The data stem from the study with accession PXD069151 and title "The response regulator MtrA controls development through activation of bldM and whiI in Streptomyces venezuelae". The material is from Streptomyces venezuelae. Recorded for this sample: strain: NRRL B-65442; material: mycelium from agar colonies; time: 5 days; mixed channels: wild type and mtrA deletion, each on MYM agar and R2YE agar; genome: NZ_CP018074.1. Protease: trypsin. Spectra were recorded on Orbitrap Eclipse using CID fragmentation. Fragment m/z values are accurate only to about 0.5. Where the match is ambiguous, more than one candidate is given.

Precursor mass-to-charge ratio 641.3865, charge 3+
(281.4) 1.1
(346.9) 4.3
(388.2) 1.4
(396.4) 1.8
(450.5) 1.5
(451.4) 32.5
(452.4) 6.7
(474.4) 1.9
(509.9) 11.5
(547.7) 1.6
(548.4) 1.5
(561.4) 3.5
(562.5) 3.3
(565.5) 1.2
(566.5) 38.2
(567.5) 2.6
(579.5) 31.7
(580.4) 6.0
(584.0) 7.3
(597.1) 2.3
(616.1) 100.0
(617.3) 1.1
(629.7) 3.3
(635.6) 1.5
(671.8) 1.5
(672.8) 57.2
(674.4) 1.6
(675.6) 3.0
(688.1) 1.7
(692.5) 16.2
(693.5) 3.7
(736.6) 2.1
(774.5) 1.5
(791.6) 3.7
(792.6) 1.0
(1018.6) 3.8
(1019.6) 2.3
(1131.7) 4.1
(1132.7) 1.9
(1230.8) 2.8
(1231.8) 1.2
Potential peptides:
1) [TMTpro]-VGDEIEALVLQK[TMTpro]	90%
PTMs: a TMTpro tag on the N-terminus and a TMTpro tag on K12
Elemental formula: C74[13C]14H150N16[15N]4O26
Calculated mass: 1921.1381 Da
Cleavages seen: 5 of 11
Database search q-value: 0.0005
Order not shown by the fragments: V1-A7
Annotation: y3++ = 346.9; y1 = 451.4; y1 isotope = 452.4; b7++ = 509.9; y2-H2O = 561.4; b8++ = 566.5; y2 = 579.5; y2 isotope = 580.4; b9++ = 616.1; b10++ = 672.8; y3-NH3 = 675.6; y3 = 692.5; y3 isotope = 693.5; b11++ = 736.6; y4 = 791.6; y4 isotope = 792.6; b7 = 1018.6; b7 isotope = 1019.6; b8 = 1131.7; b8 isotope = 1132.7; b9 = 1230.8; b9 isotope = 1231.8